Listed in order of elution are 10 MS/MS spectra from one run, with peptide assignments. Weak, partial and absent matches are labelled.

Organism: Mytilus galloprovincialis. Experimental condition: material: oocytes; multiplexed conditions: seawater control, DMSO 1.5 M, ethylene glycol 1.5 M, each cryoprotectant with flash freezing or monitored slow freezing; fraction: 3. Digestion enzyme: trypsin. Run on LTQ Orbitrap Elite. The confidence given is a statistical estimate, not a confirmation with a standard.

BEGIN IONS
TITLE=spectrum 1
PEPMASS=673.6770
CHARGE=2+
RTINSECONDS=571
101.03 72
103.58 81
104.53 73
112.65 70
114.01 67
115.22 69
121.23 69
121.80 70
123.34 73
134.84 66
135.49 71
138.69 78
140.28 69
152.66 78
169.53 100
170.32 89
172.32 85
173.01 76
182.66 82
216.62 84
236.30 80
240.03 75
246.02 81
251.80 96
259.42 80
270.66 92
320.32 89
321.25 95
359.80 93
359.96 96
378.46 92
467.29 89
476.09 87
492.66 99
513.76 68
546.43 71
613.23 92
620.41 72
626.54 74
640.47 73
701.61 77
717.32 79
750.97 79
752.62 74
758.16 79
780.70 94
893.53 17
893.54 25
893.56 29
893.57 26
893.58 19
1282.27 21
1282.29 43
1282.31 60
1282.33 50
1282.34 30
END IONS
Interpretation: none found

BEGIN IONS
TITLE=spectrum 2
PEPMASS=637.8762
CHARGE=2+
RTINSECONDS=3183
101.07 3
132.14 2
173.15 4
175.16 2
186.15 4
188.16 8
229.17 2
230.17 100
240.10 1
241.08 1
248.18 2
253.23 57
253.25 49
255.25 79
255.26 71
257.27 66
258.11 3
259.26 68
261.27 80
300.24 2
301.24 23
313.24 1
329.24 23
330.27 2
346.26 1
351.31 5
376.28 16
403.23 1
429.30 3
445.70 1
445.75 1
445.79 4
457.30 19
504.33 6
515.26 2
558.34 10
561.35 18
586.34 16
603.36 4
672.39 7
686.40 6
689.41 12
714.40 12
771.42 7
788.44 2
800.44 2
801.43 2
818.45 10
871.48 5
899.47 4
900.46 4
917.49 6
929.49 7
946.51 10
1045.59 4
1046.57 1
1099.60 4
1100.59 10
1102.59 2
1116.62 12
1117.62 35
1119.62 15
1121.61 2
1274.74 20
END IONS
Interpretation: [+229.1629]-VQEQGQK[+229.1629] (prob. 95%)
Molecular formula: C49[13C]8H97N13[15N]2O17; Order not fixed by the main ion series: none
Assignments: {"y1": 376.28, "y2": 504.33, "y3": 561.35, "y4": 689.41, "y5": 818.45, "y6": 946.51, "b1": 329.24, "b2": 457.30, "b3": 586.34, "b4": 714.40, "b5": 771.42, "b6": 899.47, "y4-17": 672.39, "y5-18": 800.44, "y5-17": 801.43, "y6-17": 929.49, "a1": 301.24, "a2": 429.30, "a3": 558.34, "a4": 686.40, "a6": 871.48, "p": 1274.74, "imm. Q": 101.07, "intact tag": 230.17}

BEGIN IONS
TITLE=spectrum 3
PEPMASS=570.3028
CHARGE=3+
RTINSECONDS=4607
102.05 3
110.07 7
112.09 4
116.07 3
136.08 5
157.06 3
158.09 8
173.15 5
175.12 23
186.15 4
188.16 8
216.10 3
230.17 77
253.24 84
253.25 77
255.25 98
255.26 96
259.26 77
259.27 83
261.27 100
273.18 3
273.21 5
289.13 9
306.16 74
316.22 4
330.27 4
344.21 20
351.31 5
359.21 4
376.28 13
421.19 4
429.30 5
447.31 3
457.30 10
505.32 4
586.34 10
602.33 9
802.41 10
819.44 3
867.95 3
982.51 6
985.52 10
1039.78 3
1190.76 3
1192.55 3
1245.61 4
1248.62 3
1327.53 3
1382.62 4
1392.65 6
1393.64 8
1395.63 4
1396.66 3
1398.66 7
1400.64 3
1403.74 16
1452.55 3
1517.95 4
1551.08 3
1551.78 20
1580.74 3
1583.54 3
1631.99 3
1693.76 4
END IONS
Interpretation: [+229.1629]-NLETDK[+229.1629]EDMR (prob. 95%)
Molecular formula: C65[13C]8H123N17[15N]2O25S; Order not fixed by the main ion series: T4-D5, K6-E7
Assignments: {"y1": 175.12, "y2": 306.16, "y3": 421.19, "b1": 344.21, "b2": 457.30, "b3": 586.34, "b5": 802.41, "b8": 1403.74, "y1-17": 158.09, "y2-17": 289.13, "a1": 316.22, "a2": 429.30, "imm. E": 102.05, "imm. R-17": 112.09, "intact tag": 230.17}

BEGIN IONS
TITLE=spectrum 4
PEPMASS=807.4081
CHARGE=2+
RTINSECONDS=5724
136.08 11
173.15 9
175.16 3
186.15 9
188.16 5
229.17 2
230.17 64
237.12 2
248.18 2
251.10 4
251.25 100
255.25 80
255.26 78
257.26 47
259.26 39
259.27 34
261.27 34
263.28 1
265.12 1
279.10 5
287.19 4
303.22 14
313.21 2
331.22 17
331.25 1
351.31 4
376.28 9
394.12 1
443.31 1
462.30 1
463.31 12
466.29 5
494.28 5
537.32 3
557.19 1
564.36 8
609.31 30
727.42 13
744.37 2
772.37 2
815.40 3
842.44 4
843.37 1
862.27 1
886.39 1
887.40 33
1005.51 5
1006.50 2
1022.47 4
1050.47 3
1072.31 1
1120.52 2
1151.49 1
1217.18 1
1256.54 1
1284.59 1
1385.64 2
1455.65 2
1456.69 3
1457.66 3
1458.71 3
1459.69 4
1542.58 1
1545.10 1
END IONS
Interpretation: [+229.1629]-TYDYDYTSK[+229.1629] (prob. 99%)
Molecular formula: C68[13C]8H110N12[15N]2O24; Order not fixed by the main ion series: none
Assignments: {"y1": 376.28, "y2": 463.31, "y3": 564.36, "y4": 727.42, "y5": 842.44, "y6": 1005.51, "b1": 331.22, "b2": 494.28, "b3": 609.31, "b4": 772.37, "b5": 887.40, "b6": 1050.47, "a1": 303.22, "a2": 466.29, "a6": 1022.47, "internal DYD": 394.12, "internal YDYD": 557.19, "imm. Y": 136.08, "intact tag": 230.17}

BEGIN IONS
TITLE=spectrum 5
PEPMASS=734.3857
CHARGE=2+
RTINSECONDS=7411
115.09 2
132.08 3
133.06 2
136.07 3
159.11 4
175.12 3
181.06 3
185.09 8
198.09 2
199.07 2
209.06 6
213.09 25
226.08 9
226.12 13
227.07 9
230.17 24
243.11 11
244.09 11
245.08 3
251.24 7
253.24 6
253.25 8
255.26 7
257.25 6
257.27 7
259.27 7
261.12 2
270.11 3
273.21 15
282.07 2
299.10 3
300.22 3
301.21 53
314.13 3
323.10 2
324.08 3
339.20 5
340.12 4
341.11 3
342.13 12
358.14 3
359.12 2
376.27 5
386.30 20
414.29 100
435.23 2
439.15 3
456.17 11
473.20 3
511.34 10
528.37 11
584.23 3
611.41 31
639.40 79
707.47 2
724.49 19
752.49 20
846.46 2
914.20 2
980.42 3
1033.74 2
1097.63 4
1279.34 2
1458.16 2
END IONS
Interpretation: [+229.1629]-ALPQLPDENQN (prob. 85%)
Molecular formula: C60[13C]4H103N16[15N]O22; Order not fixed by the main ion series: P6-N9
Assignments: {"y1": 133.06, "y2": 261.12, "b1": 301.21, "b2": 414.29, "b3": 511.34, "b4": 639.40, "b5": 752.49, "y2-18": 243.11, "y2-17": 244.09, "y3-17": 358.14, "a1": 273.21, "a2": 386.30, "a4": 611.41, "a5": 724.49, "internal PD-28": 185.09, "internal PD": 213.09, "internal PQ": 226.12, "internal DE-18": 227.07, "internal DE": 245.08, "internal LPQ": 339.20, "internal DEN-18": 341.11, "internal PDE": 342.13, "internal DEN": 359.12, "internal PDEN": 456.17, "internal PDENQ": 584.23, "intact tag": 230.17}

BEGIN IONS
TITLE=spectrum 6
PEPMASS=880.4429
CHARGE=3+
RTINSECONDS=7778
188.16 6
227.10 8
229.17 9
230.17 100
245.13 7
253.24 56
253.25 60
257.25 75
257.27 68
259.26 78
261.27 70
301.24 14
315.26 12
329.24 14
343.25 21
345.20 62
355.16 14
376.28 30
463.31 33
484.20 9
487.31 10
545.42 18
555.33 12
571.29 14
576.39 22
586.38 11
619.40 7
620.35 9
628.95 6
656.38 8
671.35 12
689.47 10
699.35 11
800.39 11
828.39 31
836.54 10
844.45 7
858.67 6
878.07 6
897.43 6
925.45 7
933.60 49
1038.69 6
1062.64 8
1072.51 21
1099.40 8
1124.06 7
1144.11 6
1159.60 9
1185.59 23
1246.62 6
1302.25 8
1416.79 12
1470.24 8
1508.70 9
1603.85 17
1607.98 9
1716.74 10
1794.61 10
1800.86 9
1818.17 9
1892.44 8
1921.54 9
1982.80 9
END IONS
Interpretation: [+229.1629]-IPDTSTSIDLEGNSVTC[+57.0215]DEK[+229.1629] (prob. 85%)
Molecular formula: C104[13C]8H185N25[15N]2O43S; Order not fixed by the main ion series: P2-D3, S5-D9, L10-C17, D18-E19
Assignments: {"y1": 376.28, "y3": 620.35, "b1": 343.25, "b3": 555.33, "b4": 656.38, "b9": 1159.60, "y2-18": 487.31, "a1": 315.26, "intact tag": 230.17}

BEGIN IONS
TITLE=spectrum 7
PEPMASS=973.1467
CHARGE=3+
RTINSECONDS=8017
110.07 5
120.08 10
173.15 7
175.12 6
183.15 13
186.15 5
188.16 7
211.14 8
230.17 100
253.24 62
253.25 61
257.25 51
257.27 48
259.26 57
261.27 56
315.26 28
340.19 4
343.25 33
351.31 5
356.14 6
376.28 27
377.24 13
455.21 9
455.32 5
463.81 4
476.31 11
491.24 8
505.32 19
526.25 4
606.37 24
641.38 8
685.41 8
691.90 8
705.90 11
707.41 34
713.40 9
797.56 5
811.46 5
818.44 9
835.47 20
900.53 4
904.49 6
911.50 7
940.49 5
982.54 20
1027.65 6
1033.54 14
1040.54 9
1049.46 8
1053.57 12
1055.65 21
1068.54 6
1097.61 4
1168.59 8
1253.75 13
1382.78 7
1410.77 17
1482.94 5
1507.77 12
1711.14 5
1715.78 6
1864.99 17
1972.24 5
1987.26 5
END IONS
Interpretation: [+229.1629]-FVPTTEEIQTLNEHSQEVDNMAR (prob. 65%)
Assignments: {"y1": 175.12, "y4": 491.24, "y9": 1049.46, "b1": 377.24, "b2": 476.31, "b6": 904.49, "b7": 1033.54, "imm. H": 110.07, "imm. F": 120.08, "intact tag": 230.17}
Likely also present: [+229.1629]-LPK[+229.1629]EEPEEPLEDAFQTTEK[+229.1629] (3+), giving y1 376.28, y2 505.32, y3 606.37, y4 707.41, y5 835.47, y6 982.54, b5 1055.65, y11 1507.77, b12 1864.99

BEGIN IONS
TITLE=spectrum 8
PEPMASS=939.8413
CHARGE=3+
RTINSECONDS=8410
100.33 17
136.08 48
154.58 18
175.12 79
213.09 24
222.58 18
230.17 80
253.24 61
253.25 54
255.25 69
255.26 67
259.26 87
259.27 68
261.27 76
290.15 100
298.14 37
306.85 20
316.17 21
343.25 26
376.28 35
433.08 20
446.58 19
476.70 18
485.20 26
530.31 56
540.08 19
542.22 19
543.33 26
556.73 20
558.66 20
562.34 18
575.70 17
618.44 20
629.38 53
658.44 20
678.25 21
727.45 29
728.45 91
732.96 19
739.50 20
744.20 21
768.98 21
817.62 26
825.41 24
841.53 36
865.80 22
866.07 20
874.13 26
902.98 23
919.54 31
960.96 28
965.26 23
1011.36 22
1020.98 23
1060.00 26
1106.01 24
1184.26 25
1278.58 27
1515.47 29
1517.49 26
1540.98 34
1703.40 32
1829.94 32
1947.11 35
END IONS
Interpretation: none found

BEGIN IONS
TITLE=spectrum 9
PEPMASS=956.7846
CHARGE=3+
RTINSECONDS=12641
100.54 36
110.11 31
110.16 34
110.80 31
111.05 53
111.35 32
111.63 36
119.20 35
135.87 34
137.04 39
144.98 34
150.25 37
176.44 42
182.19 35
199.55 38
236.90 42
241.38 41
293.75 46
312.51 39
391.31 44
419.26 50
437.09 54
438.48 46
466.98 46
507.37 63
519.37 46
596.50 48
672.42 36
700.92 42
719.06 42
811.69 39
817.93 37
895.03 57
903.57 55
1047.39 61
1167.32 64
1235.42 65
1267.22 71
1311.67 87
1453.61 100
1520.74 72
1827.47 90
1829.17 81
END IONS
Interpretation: unknown

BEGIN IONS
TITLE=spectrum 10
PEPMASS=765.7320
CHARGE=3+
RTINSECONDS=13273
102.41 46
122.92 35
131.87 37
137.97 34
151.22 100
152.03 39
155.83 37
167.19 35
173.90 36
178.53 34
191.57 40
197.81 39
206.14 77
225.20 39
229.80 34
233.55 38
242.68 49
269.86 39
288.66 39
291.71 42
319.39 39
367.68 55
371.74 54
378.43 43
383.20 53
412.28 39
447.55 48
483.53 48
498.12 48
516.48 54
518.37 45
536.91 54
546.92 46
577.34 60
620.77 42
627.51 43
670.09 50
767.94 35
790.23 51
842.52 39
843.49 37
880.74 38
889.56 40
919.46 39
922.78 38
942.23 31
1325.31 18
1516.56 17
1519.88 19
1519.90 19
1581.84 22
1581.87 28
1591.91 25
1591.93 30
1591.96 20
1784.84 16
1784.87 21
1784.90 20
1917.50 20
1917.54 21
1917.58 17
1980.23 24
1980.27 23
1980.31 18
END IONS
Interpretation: not identified